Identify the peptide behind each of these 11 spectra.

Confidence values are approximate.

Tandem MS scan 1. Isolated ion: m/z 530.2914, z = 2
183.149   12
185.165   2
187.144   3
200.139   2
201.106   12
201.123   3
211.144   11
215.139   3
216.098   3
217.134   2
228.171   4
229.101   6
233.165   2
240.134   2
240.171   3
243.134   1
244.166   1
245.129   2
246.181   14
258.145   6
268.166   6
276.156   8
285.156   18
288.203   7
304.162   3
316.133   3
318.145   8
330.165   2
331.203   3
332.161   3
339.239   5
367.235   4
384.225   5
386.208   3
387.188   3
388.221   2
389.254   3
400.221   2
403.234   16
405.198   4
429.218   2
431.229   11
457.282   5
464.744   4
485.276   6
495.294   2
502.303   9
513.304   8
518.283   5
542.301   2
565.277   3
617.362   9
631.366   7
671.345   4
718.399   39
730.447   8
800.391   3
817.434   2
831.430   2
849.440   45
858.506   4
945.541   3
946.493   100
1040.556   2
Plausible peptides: {"LPMSLLEEK": "99%"}
Explained peaks: 946.493 y_8; 849.440 y_7; 718.399 y_6; 201.106 internal PM-CO; 183.149 a_2; 211.144 b_2; 276.156 y_2; 631.366 y_5; 229.101 internal PM; 258.145 y_2-H2O; 518.283 y_4; 464.744 y_8-H2O^2; 671.345 internal PMSLLE; 405.198 y_3; 201.123 internal SL; 215.139 internal LE-CO; 387.188 y_3-H2O; 316.133 internal PMS; 542.301 b_5; 429.218 b_4; 831.430 y_7-H2O; 243.134 internal LE

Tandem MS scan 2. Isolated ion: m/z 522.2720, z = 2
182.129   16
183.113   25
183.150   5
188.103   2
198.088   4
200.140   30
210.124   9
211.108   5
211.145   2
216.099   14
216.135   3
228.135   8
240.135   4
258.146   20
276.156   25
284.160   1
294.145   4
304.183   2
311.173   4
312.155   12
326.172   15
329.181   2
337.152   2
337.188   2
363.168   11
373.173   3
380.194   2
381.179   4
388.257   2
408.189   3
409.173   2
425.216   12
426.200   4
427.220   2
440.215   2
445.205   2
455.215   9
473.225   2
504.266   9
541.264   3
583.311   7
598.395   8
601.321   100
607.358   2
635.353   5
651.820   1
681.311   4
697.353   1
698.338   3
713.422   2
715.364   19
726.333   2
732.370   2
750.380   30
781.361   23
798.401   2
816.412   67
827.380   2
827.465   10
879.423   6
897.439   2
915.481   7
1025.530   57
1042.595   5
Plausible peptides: {"QVTNPIDEK": "99%"}
Explained peaks: 601.321 y_5; 816.412 y_7; 200.140 a_2; 750.380 b_7-H2O; 276.156 y_2; 258.146 y_2-H2O; 715.364 y_6; 326.172 internal PID; 216.099 internal TN; 425.216 b_4-H2O; 312.155 b_3-NH3; 210.124 b_2-H2O; 504.266 y_4; 455.215 internal PIDE; 228.135 b_2; 583.311 y_5-H2O; 915.481 y_8; 879.423 b_8-H2O; 635.353 b_6-H2O; 211.108 b_2-NH3; 183.150 internal PI-CO; 311.173 b_3-H2O; 426.200 b_4-NH3; 198.088 internal TN-H2O; 698.338 y_6-NH3; 373.173 y_3-H2O; 440.215 internal NPID; 329.181 b_3; 211.145 internal PI; 188.103 internal TN-CO; 798.401 y_7-H2O; 897.439 b_8; 697.353 y_6-H2O

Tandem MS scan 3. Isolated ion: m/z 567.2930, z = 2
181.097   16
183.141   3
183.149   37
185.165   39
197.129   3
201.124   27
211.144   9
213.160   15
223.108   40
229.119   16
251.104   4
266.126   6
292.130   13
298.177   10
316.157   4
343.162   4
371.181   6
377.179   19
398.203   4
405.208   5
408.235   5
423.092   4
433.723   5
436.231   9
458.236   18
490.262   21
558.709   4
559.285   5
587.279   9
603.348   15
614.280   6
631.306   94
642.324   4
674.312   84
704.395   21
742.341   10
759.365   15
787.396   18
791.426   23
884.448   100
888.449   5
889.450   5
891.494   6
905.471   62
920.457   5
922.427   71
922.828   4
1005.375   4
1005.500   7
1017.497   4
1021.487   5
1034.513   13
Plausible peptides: {"VENSTLISDR": "99%"}
Explained peaks: 905.471 y_8; 201.124 a_2; 791.426 y_7; 490.262 y_4; 704.395 y_6; 377.179 y_3; 229.119 b_2; 603.348 y_5; 1034.513 y_9; 889.450 y_8-NH3 isotope; 888.449 y_8-NH3; 343.162 b_3

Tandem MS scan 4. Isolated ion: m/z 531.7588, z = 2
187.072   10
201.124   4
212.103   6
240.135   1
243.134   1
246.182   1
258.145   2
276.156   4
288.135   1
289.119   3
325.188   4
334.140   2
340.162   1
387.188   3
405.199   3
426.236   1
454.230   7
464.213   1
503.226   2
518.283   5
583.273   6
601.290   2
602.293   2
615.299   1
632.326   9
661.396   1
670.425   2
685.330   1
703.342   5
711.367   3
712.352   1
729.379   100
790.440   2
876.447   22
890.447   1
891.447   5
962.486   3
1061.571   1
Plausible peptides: {"DAFPNLEEK": "99%"}
Explained peaks: 729.379 y_6; 876.447 y_7; 187.072 b_2; 632.326 y_5; 454.230 internal PNLE; 583.273 internal PNLEE; 212.103 internal PN; 518.283 y_4; 325.188 internal PNL; 276.156 y_2; 405.199 y_3; 387.188 y_3-H2O; 711.367 y_6-H2O; 258.145 y_2-H2O; 334.140 b_3; 712.352 y_6-NH3; 615.299 y_5-NH3; 243.134 internal LE

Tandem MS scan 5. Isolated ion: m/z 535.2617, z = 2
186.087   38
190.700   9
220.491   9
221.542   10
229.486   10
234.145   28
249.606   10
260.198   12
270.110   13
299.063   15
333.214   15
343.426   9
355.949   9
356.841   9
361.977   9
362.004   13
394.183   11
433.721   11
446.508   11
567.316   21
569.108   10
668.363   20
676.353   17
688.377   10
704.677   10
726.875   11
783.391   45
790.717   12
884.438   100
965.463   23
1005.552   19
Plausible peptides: {"NATDTSFVSK": "99%"}
Explained peaks: 884.438 y_8; 783.391 y_7; 186.087 b_2; 234.145 y_2; 567.316 y_5; 668.363 y_6; 333.214 y_3; 270.110 b_3-NH3; 433.721 y_8-H2O^2

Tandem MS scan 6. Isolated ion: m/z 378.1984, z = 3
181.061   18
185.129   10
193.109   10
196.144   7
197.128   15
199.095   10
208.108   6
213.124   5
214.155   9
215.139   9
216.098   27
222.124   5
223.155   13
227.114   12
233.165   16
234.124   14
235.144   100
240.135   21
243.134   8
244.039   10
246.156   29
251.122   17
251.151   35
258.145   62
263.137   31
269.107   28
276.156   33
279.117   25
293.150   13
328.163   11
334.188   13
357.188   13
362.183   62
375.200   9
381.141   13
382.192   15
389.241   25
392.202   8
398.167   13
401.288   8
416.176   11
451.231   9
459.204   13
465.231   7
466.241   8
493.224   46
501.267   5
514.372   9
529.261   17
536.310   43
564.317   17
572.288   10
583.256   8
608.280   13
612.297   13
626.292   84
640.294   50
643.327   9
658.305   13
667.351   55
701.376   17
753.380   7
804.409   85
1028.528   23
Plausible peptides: {"SQIHMFIEK": "99%"}
Explained peaks: 804.409 y_6; 258.145 y_2-H2O; 667.351 y_5; 536.310 y_4; 276.156 y_2; 216.098 b_2; 389.241 y_3; 1028.528 y_8-NH3; 529.261 internal IHMF; 382.192 internal IHM; 416.176 internal HMF; 392.202 internal MFI; 466.241 b_4

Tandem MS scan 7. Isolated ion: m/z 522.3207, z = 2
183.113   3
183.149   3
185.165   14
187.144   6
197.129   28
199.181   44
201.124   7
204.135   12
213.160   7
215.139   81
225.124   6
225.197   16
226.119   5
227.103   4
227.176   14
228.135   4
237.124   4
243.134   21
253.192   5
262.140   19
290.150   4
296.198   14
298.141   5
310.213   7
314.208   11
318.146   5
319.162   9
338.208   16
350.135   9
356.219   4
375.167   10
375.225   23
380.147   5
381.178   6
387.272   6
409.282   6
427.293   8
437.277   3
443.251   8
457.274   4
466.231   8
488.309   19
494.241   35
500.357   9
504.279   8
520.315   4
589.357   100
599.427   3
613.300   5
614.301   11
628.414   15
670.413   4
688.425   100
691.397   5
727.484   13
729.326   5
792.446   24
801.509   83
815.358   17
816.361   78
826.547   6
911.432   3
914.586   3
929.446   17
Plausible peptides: {"EIIVTLLDK": "99%"}
Explained peaks: 589.357 y_5; 688.425 y_6; 801.509 y_7; 215.139 a_2; 199.181 internal II-CO; 375.225 y_3; 243.134 b_2; 488.309 y_4; 262.140 y_2; 338.208 b_3-H2O; 185.165 internal IV-CO; 227.176 internal II; 296.198 internal IVT-H2O; 314.208 internal IVT; 427.293 internal IIVT; 443.251 internal TLLD; 213.160 internal IV; 201.124 internal VT; 225.124 b_2-H2O; 356.219 b_3; 670.413 y_6-H2O; 437.277 b_4-H2O; 183.113 internal VT-H2O; 914.586 y_8

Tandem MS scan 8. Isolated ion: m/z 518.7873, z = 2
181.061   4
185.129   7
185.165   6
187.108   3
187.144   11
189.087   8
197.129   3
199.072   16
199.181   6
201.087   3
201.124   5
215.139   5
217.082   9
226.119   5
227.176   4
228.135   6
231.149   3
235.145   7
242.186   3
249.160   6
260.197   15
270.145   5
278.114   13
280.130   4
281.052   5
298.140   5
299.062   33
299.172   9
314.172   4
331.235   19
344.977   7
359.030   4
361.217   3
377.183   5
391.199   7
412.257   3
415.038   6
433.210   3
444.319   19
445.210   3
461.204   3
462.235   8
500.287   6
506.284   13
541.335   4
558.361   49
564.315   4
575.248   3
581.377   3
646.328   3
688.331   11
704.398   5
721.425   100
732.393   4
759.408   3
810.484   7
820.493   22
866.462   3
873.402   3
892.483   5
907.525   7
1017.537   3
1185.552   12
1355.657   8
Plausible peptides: {"ESVYNLALK": "99%"}
Explained peaks: 721.425 y_6; 558.361 y_5; 820.493 y_7; 331.235 y_3; 444.319 y_4; 199.072 b_2-H2O; 260.197 y_2; 278.114 internal YN; 688.331 b_6-H2O; 217.082 b_2; 299.172 internal NLA; 462.235 internal YNLA; 189.087 a_2; 185.129 internal LA; 907.525 y_8; 391.199 internal YNL; 228.135 internal NL; 377.183 internal VYN; 298.140 b_3-H2O; 704.398 y_6-NH3; 541.335 y_5-NH3; 361.217 y_6^2; 187.108 internal SV; 461.204 b_4-H2O; 242.186 y_2-H2O; 575.248 b_5-H2O; 412.257 internal NLAL

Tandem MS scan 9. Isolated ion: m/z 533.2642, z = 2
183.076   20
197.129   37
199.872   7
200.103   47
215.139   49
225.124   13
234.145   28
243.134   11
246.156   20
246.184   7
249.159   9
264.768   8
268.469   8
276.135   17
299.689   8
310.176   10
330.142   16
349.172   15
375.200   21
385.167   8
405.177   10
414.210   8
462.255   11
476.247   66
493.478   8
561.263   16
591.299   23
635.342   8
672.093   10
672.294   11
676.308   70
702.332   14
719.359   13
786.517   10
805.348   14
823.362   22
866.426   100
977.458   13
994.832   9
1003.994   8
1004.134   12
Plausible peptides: {"AQFQELDSK": "99%"}
Explained peaks: 866.426 y_7; 200.103 b_2; 234.145 y_2; 591.299 y_5; 183.076 b_2-NH3; 330.142 b_3-NH3; 349.172 y_3; 702.332 y_6-NH3; 977.458 y_8-NH3; 719.359 y_6; 462.255 y_4; 405.177 internal FQE

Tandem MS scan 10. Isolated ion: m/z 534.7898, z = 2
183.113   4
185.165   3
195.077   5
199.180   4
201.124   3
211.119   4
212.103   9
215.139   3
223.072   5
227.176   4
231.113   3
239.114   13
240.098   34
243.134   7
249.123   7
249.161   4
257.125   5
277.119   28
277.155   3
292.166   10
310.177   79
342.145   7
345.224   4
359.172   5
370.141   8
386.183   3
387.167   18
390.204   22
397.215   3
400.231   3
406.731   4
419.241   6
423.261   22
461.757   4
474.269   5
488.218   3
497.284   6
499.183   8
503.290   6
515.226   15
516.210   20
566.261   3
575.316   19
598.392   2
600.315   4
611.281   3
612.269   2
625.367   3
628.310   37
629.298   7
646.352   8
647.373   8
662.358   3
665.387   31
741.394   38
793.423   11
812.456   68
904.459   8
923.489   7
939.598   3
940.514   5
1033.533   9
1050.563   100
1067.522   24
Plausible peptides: {"QQFELIYK": "99%"}
Explained peaks: 310.177 y_2; 812.456 y_6; 741.394 b_6-H2O; 628.310 b_5-H2O; 240.098 b_2-NH3; 665.387 y_5; 277.119 internal FE; 423.261 y_3; 390.204 internal FEL; 516.210 b_4-NH3; 387.167 b_3-NH3; 515.226 b_4-H2O; 239.114 b_2-H2O; 292.166 y_2-H2O; 904.459 b_7-H2O; 647.373 y_5-H2O; 629.298 b_5-NH3; 249.123 internal FE-CO; 923.489 y_7-NH3; 243.134 internal EL; 503.290 internal FELI; 257.125 b_2; 940.514 y_7; 406.731 y_6^2; 461.757 y_7-H2O^2; 249.161 internal IY-CO; 199.180 internal LI-CO; 227.176 internal LI; 215.139 internal EL-CO; 386.183 b_3-H2O; 277.155 internal IY

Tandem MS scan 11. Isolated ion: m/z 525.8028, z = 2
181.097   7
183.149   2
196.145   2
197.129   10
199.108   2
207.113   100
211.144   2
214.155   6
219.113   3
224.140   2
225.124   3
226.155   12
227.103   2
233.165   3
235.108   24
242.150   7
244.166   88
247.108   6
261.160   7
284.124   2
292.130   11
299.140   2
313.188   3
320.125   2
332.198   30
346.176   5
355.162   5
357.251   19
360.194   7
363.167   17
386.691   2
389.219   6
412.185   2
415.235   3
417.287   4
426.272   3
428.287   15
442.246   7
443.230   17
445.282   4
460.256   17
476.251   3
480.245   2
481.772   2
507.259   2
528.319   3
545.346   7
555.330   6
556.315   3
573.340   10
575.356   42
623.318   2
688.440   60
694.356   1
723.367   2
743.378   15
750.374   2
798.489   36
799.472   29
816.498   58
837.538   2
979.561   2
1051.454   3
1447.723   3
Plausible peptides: {"AYQLFALPK": "99%"}
Explained peaks: 207.113 a_2; 244.166 y_2; 688.440 y_6; 816.498 y_7; 575.356 y_5; 332.198 internal LFA; 799.472 y_7-NH3; 235.108 b_2; 357.251 y_3; 460.256 internal QLFA; 363.167 b_3; 428.287 y_4; 226.155 y_2-H2O; 292.130 internal YQ; 242.150 internal QL; 261.160 internal LF; 214.155 internal QL-CO; 389.219 internal QLF; 445.282 internal LFAL; 219.113 internal FA; 476.251 b_4; 233.165 internal LF-CO; 481.772 y_8-NH3^2; 979.561 y_8; 211.144 internal LP; 183.149 internal LP-CO; 623.318 b_5; 694.356 b_6

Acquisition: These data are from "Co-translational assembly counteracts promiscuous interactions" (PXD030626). The sample material stems from Saccharomyces cerevisiae. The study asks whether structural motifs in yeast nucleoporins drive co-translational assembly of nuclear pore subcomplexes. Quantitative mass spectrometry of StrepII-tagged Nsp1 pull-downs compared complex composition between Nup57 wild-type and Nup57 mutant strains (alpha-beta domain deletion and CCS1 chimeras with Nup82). Conditions of this sample: material: affinity pull-down eluate. Proteins were digested with trypsin. Acquisition was done on Orbitrap Fusion Lumos. Fragment peaks have been charge-reduced to 1+ wherever their charge could be determined.